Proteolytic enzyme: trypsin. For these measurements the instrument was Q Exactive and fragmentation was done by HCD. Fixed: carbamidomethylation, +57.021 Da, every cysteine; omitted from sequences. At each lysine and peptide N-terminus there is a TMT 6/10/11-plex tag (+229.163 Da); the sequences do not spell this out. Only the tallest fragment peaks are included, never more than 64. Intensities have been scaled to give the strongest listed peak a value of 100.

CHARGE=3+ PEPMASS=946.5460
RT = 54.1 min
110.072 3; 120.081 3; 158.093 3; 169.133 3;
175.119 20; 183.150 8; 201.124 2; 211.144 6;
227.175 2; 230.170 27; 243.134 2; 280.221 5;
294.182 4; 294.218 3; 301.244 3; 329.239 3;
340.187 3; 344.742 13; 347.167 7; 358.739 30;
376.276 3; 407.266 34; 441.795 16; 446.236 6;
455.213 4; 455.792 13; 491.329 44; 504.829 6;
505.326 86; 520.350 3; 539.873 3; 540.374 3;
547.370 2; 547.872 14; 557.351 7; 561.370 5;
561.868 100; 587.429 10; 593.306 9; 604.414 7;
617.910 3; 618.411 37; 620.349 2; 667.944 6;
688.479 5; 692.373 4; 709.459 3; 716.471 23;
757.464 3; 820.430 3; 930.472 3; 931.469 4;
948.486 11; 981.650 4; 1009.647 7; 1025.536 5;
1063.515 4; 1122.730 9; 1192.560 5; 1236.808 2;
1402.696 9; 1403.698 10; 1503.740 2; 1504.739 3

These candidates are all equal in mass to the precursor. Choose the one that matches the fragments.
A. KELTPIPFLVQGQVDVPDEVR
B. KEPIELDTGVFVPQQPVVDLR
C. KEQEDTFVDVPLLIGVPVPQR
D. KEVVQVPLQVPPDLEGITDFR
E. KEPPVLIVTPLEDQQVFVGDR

Final answer: E, KEPPVLIVTPLEDQQVFVGDR. The b and y ions that match come to 5 for A, 6 for B, 5 for C, 5 for D and 23 for E.

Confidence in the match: 99%
Ion assignments: immonium F (120.081) | y1-NH3 (158.093) | y1 (175.119) | internal-PL-CO (183.150) | internal-VT (201.124) | internal-PL (211.144) | internal-LI (227.175) | whole tag (230.170) | internal-LE (243.134) | internal-PPV (294.182) | b1++ (294.218) | internal-PLE (340.187) | y3 (347.167) | b2++ (358.739) | b3++ (407.266) | y4 (446.236) | internal-PLED (455.213) | b4++ (455.792) | b5++ (505.326) | internal-PPVLI (520.350) | b6++ (561.868) | b1 (587.429) | y5 (593.306) | b7++ (618.411) | b8++ (667.944) | a2 (688.479) | y6 (692.373) | b9-H2O++ (709.459) | b2 (716.471) | y7 (820.430) | y8-H2O (930.472) | y8-NH3 (931.469) | y8 (948.486) | a5 (981.650) | b5 (1009.647) | y9 (1063.515) | b6 (1122.730) | y10 (1192.560) | y12 (1402.696) | y12 13C (1403.698) | y13 (1503.740) | y13 13C (1504.739)